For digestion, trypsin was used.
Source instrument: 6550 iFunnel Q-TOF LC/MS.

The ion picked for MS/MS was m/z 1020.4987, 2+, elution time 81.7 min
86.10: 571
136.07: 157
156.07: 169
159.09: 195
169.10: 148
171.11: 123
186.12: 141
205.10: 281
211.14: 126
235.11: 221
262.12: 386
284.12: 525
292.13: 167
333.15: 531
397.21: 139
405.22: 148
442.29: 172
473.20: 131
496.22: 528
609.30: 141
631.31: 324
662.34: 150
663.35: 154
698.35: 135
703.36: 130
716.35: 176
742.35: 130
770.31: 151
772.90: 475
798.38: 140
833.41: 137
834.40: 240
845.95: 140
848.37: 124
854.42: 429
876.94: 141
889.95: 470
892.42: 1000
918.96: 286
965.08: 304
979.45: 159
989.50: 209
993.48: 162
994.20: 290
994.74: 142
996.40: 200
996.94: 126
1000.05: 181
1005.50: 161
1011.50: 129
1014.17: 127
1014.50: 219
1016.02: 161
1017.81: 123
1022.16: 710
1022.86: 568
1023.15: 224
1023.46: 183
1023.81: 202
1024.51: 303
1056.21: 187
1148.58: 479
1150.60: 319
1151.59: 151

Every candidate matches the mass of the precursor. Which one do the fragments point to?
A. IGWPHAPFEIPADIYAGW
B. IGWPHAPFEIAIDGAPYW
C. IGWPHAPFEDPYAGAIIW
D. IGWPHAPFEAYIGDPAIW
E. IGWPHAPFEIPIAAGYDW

It is A, IGWPHAPFEIPADIYAGW.

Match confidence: 99%
Peak annotations: {"y8": 892.42, "L/I immonium": 86.10, "y3": 333.15, "y4": 496.22, "PAD internal": 284.12, "b10": 1148.58, "b14++": 772.90, "b16++": 889.95, "b15++": 854.42, "y2": 262.12, "PADIYA internal": 631.31, "y1": 205.10, "W immonium": 159.09, "b13++": 716.35, "y9": 1005.50, "Y immonium": 136.07, "b6": 662.34, "AP internal": 169.10, "y5": 609.30, "IPAD internal": 397.21, "y15-H2O++": 833.41, "parent-H2O++": 1011.50, "IP internal": 211.14, "b2": 171.11}